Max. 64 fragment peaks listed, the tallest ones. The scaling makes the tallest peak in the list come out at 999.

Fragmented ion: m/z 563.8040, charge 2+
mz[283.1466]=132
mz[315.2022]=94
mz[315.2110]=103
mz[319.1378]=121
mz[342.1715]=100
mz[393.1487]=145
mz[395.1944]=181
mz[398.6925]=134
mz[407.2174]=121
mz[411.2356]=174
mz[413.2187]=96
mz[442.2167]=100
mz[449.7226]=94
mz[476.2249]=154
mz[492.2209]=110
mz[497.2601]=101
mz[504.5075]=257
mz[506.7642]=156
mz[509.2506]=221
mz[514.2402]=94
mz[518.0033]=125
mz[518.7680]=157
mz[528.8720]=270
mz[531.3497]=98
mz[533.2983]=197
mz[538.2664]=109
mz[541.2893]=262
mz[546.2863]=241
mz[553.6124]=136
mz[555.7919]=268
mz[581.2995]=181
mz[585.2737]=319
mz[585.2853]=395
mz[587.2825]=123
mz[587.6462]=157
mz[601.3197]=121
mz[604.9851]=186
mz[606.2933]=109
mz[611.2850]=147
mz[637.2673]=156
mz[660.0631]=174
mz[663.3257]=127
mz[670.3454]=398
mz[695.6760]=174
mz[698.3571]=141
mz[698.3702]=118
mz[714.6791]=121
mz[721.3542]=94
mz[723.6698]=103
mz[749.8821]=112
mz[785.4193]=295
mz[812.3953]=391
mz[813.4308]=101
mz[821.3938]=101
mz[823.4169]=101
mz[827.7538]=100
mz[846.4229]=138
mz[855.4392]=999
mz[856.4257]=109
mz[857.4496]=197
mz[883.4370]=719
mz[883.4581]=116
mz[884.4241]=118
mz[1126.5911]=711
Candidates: {"GQRENINAPK": 0.99}
Molecular formula: C46H79N17O16; Precursor error: +3.9 ppm; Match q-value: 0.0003; Observed mass: 1125.593 Da
Fragment matches: 315.2022 [y3], 785.4193 [y7], 585.2737 [b5], 698.3571 [b6], 812.3953 [b7], 883.4370 [b8], 411.2356 [y4-H2O], 855.4392 [a8], 1126.5911 [p]

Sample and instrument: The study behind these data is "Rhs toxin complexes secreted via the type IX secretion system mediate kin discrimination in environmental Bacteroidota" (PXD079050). The sample was obtained from Chryseobacterium nematophagum. Experimental condition: material: culture supernatant (secreted proteins); time: overnight culture; extract: TCA precipitation. Proteins were cut into peptides with trypsin. The mass spectrometer used for acquisition was timsTOF HT.